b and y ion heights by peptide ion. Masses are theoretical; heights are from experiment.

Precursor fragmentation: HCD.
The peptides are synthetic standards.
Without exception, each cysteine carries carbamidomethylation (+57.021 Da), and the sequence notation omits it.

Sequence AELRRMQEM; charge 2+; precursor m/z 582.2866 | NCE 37
150.058	30	y_1
201.087	40	b_2
313.690	13	b_5 2+
379.211	15	b_6 2+
443.240	10	b_7 2+
470.272	7	b_4
482.247	100	y_7 2+
507.761	13	b_8 2+
626.373	3	b_5
694.301	12	y_5
757.414	5	b_6

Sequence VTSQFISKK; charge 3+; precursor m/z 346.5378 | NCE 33
147.113	40	y_1
201.123	25	b_2
275.208	29	y_2
311.700	3	y_5 2+
362.240	100	y_3
416.214	3	b_4
419.245	5	y_7 2+
469.769	3	y_8 2+
475.324	45	y_4
622.392	67	y_5
750.451	14	y_6
837.483	13	y_7

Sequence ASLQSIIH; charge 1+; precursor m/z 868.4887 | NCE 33
156.077	100	y_1
269.161	92	y_2
272.160	12	b_3
382.245	13	y_3
400.219	29	b_4
487.251	54	b_5
600.335	21	b_6
710.420	8	y_6
713.419	6	b_7

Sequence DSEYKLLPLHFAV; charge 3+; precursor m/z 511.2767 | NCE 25
118.086	7	y_1
189.123	2	y_2
203.066	11	b_2
332.109	4	b_3
342.197	53	y_6 2+
368.679	7	b_6 2+
398.739	3	y_7 2+
425.221	10	b_7 2+
473.251	6	y_4
495.172	5	b_4
519.329	2	y_9 2+
586.335	4	y_5
598.819	5	b_10 2+
600.861	11	y_10 2+
623.267	11	b_5
665.382	24	y_11 2+
672.353	5	b_11 2+
683.388	100	y_6
707.872	15	b_12 2+
708.898	6	y_12 2+
736.351	65	b_6
796.472	3	y_7
849.435	15	b_7
909.556	2	y_8

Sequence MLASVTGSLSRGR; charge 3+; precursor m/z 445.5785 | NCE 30
175.119	3	y_1
245.132	8	b_2
316.169	2	b_3
366.709	2	y_7 2+
417.233	9	y_8 2+
466.767	7	y_9 2+
510.283	26	y_10 2+
545.802	100	y_11 2+
602.344	27	y_12 2+
732.411	1	y_7
833.459	2	y_8

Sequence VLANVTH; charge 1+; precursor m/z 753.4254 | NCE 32
156.077	50	y_1
213.160	30	b_2
257.124	100	y_2
284.197	16	b_3
356.193	21	y_3
398.240	45	b_4
470.236	16	y_4
497.308	25	b_5
541.273	32	y_5
598.356	9	b_6

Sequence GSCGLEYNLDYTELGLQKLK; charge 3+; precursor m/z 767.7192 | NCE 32
145.061	24	b_2
147.113	23	y_1
260.197	28	y_2
305.091	21	b_3
343.732	3	y_6 2+
362.113	17	b_4
388.292	28	y_3
400.274	9	y_7 2+
464.795	3	y_8 2+
475.197	15	b_5
515.319	9	y_9 2+
516.350	27	y_4
596.850	17	y_10 2+
604.240	8	b_6
629.434	15	y_5
654.364	14	y_11 2+
686.456	100	y_6
710.906	17	y_12 2+
767.927	57	y_13 2+
799.540	54	y_7
849.459	96	y_14 2+
913.980	83	y_15 2+
928.583	45	y_8
970.522	25	y_16 2+
999.033	73	y_17 2+
1029.630	64	y_9
1079.048	11	y_18 2+
1192.694	49	y_10
1307.721	57	y_11
1420.805	17	y_12
1534.848	12	y_13

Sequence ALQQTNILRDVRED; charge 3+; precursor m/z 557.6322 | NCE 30
185.128	16	b_2
313.187	3	b_3
395.196	3	y_6 2+
451.738	7	y_7 2+
508.280	5	y_8 2+
518.257	18	y_4
565.302	10	y_9 2+
615.826	31	y_10 2+
633.284	3	y_5
679.855	63	y_11 2+
743.884	100	y_12 2+
800.426	3	y_13 2+

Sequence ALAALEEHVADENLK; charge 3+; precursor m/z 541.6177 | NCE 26
147.113	2	y_1
185.128	22	b_2
256.166	7	b_3
327.203	2	b_4
463.241	2	y_8 2+
503.282	3	y_4
527.762	2	y_9 2+
592.283	6	y_10 2+
618.309	1	y_5
648.825	17	y_11 2+
684.344	26	y_12 2+
689.346	6	y_6
719.862	100	y_13 2+
776.404	3	y_14 2+
788.415	4	y_7
925.474	3	y_8
1054.516	2	y_9
1183.559	1	y_10

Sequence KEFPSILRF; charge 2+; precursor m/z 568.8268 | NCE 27
166.086	2	y_1
258.145	9	b_2
322.187	2	y_2
366.724	8	y_6 2+
405.213	30	b_3
435.271	4	y_3
440.258	17	y_7 2+
486.287	4	b_8 2+
548.355	2	y_4
635.388	9	y_5
702.382	2	b_6
732.440	100	y_6
815.466	1	b_7
879.509	90	y_7
1008.551	63	y_8